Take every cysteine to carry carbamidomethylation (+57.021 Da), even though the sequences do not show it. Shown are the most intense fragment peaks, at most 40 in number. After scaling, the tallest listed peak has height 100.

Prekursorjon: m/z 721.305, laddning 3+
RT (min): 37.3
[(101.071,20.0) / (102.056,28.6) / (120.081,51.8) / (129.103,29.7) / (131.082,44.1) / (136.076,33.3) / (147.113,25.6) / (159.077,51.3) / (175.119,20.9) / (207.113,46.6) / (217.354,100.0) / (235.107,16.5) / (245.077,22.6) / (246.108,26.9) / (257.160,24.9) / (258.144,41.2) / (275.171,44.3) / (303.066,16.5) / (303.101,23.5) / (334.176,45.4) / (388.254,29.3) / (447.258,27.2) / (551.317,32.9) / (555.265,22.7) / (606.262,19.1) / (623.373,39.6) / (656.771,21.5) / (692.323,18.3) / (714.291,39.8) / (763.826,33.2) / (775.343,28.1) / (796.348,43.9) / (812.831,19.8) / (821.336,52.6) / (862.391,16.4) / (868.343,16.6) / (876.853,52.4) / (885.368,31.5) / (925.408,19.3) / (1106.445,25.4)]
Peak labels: 175.12: y1 +R, 555.27: y4 +HQD, 692.32: y5 +H, 656.77: y11++, 714.29: y12++ +D, 763.83: y13++ +V, 821.34: y14++ +D, 885.37: y15++ +Q, 159.08: b2 +SA, 246.11: b3 +S, 812.83: y14-NH3++, 876.85: y15-NH3++, 131.08: a2, 101.07: Q immonium, 120.08: F immonium
First choice: SASFQDVDTANSSCHHQDR
Probability correct: 0.99
Chemical formula: C85H128N30O35S | Monoisotopic mass: 2160.8879 Da | From protein: Sorbin and SH3 domain-containing protein 2 (SORBS2, O94875) | Residues: 811-829 | Organism: Homo sapiens | Order taken from the database: S1-A2, T9-C14, H16-D18

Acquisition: The biological source of the sample is Homo sapiens. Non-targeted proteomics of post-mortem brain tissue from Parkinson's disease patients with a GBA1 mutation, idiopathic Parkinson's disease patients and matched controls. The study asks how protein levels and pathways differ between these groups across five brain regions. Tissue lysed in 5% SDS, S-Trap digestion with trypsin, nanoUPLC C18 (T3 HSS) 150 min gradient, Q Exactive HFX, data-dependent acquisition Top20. Sample conditions: material: brain tissue; clinical group: idiopathic Parkinson's disease. The protease here was trypsin. Fragmentation used: HCD.